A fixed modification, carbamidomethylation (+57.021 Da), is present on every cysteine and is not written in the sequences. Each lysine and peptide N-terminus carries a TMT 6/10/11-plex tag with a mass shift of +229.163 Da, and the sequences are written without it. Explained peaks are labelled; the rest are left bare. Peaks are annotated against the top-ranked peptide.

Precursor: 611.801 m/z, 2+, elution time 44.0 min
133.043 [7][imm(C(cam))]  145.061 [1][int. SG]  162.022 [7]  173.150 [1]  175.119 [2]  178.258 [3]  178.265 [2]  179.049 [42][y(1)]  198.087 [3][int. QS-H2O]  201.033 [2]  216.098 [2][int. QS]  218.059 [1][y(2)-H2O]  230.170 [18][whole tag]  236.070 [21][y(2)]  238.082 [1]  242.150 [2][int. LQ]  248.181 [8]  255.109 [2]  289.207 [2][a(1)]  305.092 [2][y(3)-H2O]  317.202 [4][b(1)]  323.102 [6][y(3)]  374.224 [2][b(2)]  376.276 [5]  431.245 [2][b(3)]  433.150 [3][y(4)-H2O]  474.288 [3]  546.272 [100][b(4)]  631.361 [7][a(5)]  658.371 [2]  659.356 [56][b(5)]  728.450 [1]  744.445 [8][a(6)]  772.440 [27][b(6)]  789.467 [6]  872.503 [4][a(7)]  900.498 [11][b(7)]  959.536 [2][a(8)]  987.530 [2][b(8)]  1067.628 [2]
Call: SGGDILQSGC - 99%
Modifications: only the fixed ones; Explained intensity: 88%; Bond coverage: 9 of 9; Neutral mass: 1221.587 Da

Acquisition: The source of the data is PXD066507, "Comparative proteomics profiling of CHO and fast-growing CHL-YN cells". The analysed material came from Cricetulus griseus. RIPA lysis, DTT/iodoacetamide, SP3 cleanup, on-bead trypsin digestion, TMT10plex labelling, pooling, basic reversed-phase fractionation into 24 fractions; nanoLC C18 90 min gradient, Orbitrap Fusion Lumos, data-dependent top-15 HCD MS2. Digestion of the proteins employed trypsin. Note that the data were acquired on Orbitrap Fusion Lumos with HCD fragmentation.